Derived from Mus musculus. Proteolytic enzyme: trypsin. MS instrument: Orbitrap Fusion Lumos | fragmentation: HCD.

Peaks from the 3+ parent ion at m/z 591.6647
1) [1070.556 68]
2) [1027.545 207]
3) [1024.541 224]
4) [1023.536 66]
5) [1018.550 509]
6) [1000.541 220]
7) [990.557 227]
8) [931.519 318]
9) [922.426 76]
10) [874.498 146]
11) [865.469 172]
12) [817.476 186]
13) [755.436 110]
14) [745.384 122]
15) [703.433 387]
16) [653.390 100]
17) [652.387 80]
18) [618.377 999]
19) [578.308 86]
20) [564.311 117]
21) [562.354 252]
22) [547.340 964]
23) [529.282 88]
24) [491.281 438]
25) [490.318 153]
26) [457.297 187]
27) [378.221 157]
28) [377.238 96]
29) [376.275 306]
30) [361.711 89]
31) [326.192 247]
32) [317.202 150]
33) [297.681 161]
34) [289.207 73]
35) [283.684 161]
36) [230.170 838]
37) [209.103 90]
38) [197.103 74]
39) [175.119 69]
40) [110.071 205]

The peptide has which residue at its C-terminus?
K (lysine).

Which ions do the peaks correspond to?
376.275: y1 +K(tmt), 490.318: y2 +N, 547.340: y3 +G, 618.377: y4 +A, 755.436: y5 +H, 378.221: y5^2, 1070.556: y9, 377.238: b1 +(tmt)-F, 491.281: b2 +N, 703.433: b4 +VI, 817.476: b5 +N, 874.498: b6 +G, 931.519: b7 +G, 1018.550: b8 +S, 578.308: b9^2 +H, 1000.541: b8-18, 562.354: a3, 990.557: a8, 209.103: internal-HA, 110.071: imm H, 230.170: intact tag

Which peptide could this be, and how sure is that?
(tmt)-FNVINGGSHAGNK(tmt) (confidence 0.99)

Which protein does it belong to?
Gamma-enolase (Eno2, P17183), residues 150 to 162 (shared; other genes: 3).

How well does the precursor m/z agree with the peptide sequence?
Taking 591.6651 as the calculated m/z, the error equals -0.7 ppm.